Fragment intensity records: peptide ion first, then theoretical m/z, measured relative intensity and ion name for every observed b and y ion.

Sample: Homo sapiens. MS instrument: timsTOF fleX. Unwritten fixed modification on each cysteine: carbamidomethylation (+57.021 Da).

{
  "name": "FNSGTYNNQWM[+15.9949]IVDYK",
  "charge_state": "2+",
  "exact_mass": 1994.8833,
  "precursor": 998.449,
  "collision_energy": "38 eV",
  "MZ": [425.203,524.271,637.356,670.283,784.326,784.391,898.369,970.470,1098.529,1359.542],
  "rel_int": [82,47,74,53,100,68,29,100,52,42],
  "annotation": ["y_3","y_4","y_5","b_6","b_7","y_6","b_8","y_7","y_8","b_11"]
}

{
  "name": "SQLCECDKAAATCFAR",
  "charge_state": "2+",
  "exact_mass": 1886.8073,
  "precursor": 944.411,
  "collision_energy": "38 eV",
  "MZ": [618.255,796.377,867.414,995.509,1163.482],
  "rel_int": [100,35,68,94,54],
  "annotation": ["b_5","y_7","y_8","y_9","b_10"]
}

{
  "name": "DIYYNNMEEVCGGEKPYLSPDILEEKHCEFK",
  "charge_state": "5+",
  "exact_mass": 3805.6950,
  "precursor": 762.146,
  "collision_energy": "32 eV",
  "MZ": [392.182,423.224,555.245,666.834,669.288,720.313,772.874,783.331,816.390,914.371,1002.990,1031.930,1043.414,1088.472,1172.456,1271.525],
  "rel_int": [99,100,92,75,44,41,39,95,88,69,63,64,28,55,72,52],
  "annotation": ["b_3","y_3","b_4","y_10 2+","b_5","y_5","y_12 2+","b_6","y_13 2+","b_7","y_16 2+","b_17 2+","b_8","b_18 2+","b_9","b_10"]
}